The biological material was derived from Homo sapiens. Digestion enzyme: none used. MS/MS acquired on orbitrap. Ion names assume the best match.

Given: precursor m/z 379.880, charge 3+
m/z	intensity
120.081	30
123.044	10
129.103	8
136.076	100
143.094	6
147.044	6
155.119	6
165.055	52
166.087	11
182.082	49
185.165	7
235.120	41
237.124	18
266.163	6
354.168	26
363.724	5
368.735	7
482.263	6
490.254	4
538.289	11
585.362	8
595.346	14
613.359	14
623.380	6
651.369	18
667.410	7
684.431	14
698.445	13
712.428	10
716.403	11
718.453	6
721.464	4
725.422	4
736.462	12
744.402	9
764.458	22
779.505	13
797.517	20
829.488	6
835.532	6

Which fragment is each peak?
182.082: y1 +Y; 235.120: b2 +HP; 613.359: b5 +HKI; 363.724: b6 2+ +I; 354.168: b3-H2O; 482.263: b4-H2O; 595.346: b5-H2O; 585.362: a5; 266.163: internal HK; 136.076: Y immonium

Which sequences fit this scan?
HPHKIIVMY
Estimated confidence: 99%

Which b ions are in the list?
b2, b5 and b6.

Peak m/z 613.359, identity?
At m/z 613.359: b5, corresponding to the first 5 residues (HPHKI), charge 1+.